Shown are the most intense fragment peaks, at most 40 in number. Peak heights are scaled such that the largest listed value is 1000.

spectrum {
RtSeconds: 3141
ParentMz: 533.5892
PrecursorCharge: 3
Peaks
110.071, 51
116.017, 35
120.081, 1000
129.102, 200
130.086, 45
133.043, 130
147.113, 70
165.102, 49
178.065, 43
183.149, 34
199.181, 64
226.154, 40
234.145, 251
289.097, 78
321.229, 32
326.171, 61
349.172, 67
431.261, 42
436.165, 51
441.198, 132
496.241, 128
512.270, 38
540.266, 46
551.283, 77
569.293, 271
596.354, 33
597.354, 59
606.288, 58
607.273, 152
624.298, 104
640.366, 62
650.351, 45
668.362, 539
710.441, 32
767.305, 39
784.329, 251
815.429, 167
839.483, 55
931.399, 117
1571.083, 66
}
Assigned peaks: 147.113: y1 +K | 234.145: y2 +S | 349.172: y3 +D | 496.241: y4 +F | 624.298: y5 +Q | 784.329: y6 +C[Carbamidomethyl] | 931.399: y7 +F | 226.154: b2 +KP | 569.293: b5 +LDD | 668.362: b6 +V | 815.429: b7 +F | 129.102: y1-H2O | 130.086: y1-NH3 | 606.288: y5-H2O | 607.273: y5-NH3 | 767.305: y6-NH3 | 321.229: b3-H2O | 551.283: b5-H2O | 650.351: b6-H2O | 326.171: b6-NH3++ | 640.366: a6 | 289.097: internal C[Carbamidomethyl]Q | 436.165: internal FC[Carbamidomethyl]Q | 441.198: internal PLDD | 540.266: internal PLDDV | 120.081: immonium F | 133.043: immonium C(cam)
Best match: KPLDDVFC[Carbamidomethyl]QFDSK (0.99)
Molecular formula: C71H107N17O23S
Monoisotopic mass: 1597.7446 Da
Intensity explained: 88%
Bonds covered: 9 of 12
Source protein: 2-oxoglutarate dehydrogenase complex component E1 (A0A3Q0KF78)
Residues: 307-319
Organism: Schistosoma mansoni

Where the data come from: Derived from Schistosoma mansoni. Sample details: material: esophageal fragment; time: adult, 45 days after mouse infection. Protease used: trypsin.